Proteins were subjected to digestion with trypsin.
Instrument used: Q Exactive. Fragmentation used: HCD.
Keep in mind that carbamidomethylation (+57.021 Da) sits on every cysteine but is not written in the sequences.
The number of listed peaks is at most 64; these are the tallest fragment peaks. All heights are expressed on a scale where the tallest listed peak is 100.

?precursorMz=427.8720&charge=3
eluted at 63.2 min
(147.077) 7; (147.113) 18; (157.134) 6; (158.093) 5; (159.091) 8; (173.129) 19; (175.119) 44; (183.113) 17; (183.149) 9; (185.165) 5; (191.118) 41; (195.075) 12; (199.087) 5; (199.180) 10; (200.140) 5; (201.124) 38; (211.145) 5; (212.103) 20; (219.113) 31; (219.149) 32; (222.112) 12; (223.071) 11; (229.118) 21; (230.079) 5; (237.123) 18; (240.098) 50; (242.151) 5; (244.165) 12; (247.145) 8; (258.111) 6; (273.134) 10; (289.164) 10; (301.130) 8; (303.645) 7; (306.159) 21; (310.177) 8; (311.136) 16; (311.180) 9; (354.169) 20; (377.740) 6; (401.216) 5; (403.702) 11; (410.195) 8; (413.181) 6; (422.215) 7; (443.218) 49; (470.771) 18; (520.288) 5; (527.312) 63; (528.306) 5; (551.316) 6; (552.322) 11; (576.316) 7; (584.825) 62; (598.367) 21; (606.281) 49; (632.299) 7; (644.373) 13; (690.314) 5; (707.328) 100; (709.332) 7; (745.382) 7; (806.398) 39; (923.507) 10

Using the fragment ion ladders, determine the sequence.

A neutral mass of 1280.594 Da follows from the precursor at m/z 427.8720 with charge 3+.

The y ladder begins at 19.018 (water plus a proton) and is read from the C-terminus:
y1 175.119: +156.101 = R
y2 306.159: +131.040 = M
y3 443.218: +137.059 = H
y4 606.281: +163.063 = Y
y5 707.328: +101.047 = T
y6 806.398: +99.070 = V
Interval from the last y ion to the full peptide (MH+): 475.20 = residues not identified by this step

What the steps support is {475.20}VTYHMR; they leave the rest open.

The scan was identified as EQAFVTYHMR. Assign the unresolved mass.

475.20: EQAF, 475.207 by calculation
Its calculated mass is 1280.597 Da, and the precursor gives 1280.594.

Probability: 99%
Fragment ions:
707.328 y5
240.098 b2-H2O
443.218 y3
606.281 y4
175.119 y1
806.398 y6
306.159 y2
354.169 y5^2
311.136 b3-H2O
222.112 y3^2
403.702 y6^2
303.645 y4^2
258.111 b2
158.093 y1-NH3